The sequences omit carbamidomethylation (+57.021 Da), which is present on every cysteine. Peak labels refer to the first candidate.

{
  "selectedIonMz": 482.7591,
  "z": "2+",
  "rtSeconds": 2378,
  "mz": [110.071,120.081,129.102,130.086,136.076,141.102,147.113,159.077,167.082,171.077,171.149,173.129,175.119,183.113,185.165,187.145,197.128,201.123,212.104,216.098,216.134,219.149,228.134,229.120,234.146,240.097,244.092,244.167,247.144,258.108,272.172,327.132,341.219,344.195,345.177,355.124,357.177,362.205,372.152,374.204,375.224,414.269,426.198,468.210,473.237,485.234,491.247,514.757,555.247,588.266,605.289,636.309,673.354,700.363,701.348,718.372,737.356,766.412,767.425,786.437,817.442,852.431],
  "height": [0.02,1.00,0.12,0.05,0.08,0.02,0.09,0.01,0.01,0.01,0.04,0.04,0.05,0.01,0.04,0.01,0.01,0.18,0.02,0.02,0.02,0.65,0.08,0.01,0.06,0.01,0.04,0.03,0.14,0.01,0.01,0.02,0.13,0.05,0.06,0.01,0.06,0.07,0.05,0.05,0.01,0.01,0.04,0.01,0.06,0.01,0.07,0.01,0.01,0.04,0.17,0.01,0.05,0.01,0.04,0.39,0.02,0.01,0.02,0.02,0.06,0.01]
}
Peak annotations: y1 +K (147.113); y2 +S (234.146); y3 +Q (362.205); y4 +E (491.247); y5 +N (605.289); y6 +L (718.372); y7 +V (817.442); b2 +FV (247.144); y1-H2O (129.102); y1-NH3 (130.086); y2-H2O (216.134); y3-H2O (344.195); y3-NH3 (345.177); y4-H2O (473.237); y5-NH3 (588.266); y6-H2O (700.363); y6-NH3 (701.348); a2 (219.149); int. QS (216.098); int. LN (228.134); int. EQ-H2O (240.097); int. NE (244.092); int. EQ (258.108); int. LNE (357.177); int. NEQ (372.152); int. LNEQ (485.234); Imm-F (120.081)
Peptide matches:
1. FVLNEQSK (99%)
Precursor mass error: +1.1 ppm
Cleavages seen: 7 of 7
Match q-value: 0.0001
Protein: Fructose-1,6-bisphosphatase, cytosolic (LOC101262700, A0A3Q7JAE3)
Species: Solanum lycopersicum
Precursor neutral mass: 963.504 Da
Residues whose order the peaks leave open: none

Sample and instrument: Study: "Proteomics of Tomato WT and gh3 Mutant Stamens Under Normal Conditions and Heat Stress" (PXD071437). This one is from Solanum lycopersicum. Sample conditions: strain: Micro-Tom; material: stamens from 10 mm floral buds. Enzymatic digestion was performed using trypsin. Analysis was carried out on Q Exactive.